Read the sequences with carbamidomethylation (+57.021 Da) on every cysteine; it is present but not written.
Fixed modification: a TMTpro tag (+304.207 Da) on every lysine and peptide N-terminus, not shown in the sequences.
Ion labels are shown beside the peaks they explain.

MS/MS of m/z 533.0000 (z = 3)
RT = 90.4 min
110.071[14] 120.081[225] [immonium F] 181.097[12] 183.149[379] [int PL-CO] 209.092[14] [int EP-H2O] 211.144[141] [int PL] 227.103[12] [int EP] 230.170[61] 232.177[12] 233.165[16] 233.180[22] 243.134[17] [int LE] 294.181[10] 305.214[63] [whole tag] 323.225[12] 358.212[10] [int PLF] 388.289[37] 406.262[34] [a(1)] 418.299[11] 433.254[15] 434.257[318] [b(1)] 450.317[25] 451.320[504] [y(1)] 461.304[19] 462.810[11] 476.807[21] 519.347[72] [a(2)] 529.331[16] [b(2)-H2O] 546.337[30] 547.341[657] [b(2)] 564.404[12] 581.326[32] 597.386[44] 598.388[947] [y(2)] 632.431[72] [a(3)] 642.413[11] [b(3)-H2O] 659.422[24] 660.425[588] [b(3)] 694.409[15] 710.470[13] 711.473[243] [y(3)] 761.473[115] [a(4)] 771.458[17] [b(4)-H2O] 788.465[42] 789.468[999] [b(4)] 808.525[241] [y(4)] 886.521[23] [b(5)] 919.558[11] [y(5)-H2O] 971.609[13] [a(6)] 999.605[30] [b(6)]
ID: ELLEPLFK, confident
Chemical formula: C64[13C]14H127N11[15N]4O19; Calculated mass: 1595.9784 Da; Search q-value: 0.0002; Protein's organism: Rattus norvegicus; Precursor neutral mass: 1595.978 Da; Stretches of unproven order: none

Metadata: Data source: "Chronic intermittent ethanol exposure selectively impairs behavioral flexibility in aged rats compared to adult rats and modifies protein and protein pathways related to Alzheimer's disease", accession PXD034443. Source species: Rattus norvegicus. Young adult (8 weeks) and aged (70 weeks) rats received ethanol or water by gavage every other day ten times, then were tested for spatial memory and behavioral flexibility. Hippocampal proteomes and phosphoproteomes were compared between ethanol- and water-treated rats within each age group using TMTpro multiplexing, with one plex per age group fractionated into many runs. Recorded for this sample: material: hippocampus; time: young adult (8 weeks old at start); tmt mix: ethanol gavage and water gavage rats; fraction: 10. Peptides were produced with trypsin as the protease. These spectra were measured on Q Exactive HF.